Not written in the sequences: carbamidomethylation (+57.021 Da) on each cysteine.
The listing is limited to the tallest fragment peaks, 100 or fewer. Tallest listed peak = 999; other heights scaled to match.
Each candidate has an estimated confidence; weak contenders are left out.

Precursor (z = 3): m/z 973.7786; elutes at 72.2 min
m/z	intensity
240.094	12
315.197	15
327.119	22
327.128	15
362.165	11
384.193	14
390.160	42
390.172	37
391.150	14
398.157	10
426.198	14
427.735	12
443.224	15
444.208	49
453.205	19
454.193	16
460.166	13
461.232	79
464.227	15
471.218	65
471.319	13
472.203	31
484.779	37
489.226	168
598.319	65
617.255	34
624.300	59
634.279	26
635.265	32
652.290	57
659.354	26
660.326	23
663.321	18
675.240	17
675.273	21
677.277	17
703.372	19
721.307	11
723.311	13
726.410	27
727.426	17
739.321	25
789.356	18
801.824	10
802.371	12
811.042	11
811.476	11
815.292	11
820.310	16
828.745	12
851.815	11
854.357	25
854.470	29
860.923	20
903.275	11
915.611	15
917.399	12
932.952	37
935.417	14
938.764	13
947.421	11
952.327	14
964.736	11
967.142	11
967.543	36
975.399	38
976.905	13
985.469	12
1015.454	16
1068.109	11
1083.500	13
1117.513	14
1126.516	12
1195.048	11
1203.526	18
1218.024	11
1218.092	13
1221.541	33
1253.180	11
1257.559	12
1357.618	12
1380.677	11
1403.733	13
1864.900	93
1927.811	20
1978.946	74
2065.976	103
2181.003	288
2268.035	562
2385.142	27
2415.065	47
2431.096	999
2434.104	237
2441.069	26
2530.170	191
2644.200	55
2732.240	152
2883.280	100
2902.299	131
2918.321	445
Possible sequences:
1) TSSNVYSDSNGSWMSWYLQKPGEAPK (prob. 99%)
PTMs: none
Theoretical neutral mass: 2918.3181 Da
Precursor neutral mass: 2918.314 Da
Peak labels: 315.197 y3 +APK, 598.319 y6 +PGE, 726.410 y7 +K, 854.470 y8 +Q, 427.735 y8^2, 967.543 y9 +L, 1403.733 y12 +SWY, 860.923 y14^2 +WM, 1864.900 y16 +GS, 932.952 y16^2, 1978.946 y17 +N, 2065.976 y18 +S, 2181.003 y19 +D, 2268.035 y20 +S, 2431.096 y21 +Y, 2530.170 y22 +V, 2644.200 y23 +N, 390.160 b4, 489.226 b5 +V, 652.290 b6 +Y, 739.321 b7 +S, 854.357 b8 +D, 1357.618 y24-NH3^2, 471.218 b5-H2O, 472.203 b5-NH3, 634.279 b6-H2O, 635.265 b6-NH3, 721.307 b7-H2O, 362.165 a4, 461.232 a5, 624.300 a6

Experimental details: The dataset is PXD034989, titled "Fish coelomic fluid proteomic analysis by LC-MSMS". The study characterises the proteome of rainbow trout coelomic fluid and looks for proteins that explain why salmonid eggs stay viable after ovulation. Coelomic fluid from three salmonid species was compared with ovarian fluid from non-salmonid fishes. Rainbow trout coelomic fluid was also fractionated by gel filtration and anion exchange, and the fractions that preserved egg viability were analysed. Proteolysis: trypsin. Instrument of acquisition: timsTOF Pro.